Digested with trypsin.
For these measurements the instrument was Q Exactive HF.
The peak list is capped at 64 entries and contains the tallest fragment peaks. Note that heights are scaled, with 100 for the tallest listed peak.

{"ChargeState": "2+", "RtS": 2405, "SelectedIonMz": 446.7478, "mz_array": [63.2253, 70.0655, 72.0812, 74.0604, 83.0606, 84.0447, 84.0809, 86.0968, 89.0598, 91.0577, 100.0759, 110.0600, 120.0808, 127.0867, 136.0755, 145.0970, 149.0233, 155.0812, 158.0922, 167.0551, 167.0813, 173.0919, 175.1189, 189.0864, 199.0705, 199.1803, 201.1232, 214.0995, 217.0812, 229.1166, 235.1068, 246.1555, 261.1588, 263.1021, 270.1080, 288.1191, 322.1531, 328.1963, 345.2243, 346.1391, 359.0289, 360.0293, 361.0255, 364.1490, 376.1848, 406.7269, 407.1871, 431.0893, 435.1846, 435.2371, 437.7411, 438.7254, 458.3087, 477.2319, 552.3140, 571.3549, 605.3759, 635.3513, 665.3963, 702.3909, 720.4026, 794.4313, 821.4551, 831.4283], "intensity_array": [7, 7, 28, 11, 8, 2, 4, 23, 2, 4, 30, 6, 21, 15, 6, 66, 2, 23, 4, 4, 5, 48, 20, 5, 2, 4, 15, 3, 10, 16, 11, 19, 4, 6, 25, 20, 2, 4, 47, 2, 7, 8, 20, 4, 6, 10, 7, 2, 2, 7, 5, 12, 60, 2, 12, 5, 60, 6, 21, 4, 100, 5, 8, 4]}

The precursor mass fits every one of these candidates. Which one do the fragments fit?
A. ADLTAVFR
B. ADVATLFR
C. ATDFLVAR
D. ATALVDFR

C, namely ATDFLVAR. In terms of matched b and y ions, the counts are 2 for A, 2 for B, 10 for C and 4 for D.

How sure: 99%
Assigned peaks: 720.40 = y6, 145.10 = a2, 458.31 = y4, 605.38 = y5, 173.09 = b2, 345.22 = y3, 72.08 = Imm-V, 270.11 = b3-H2O, 86.10 = Imm-L/I, 155.08 = b2-H2O, 120.08 = Imm-F, 175.12 = y1, 288.12 = b3, 246.16 = y2, 74.06 = Imm-T, 235.11 = int(DF-CO), 217.08 = int(TD), 821.46 = y7, 376.18 = int(DFL), 263.10 = int(DF), 437.74 = parent-H2O²⁺, 189.09 = int(TD-CO), 158.09 = y1-NH3, 364.15 = int(TDF), 328.20 = y3-NH3, 702.39 = y6-H2O, 261.16 = int(FL), 346.14 = int(TDF-H2O), 199.07 = int(TD-H2O), 435.18 = b4, 477.23 = int(TDFL)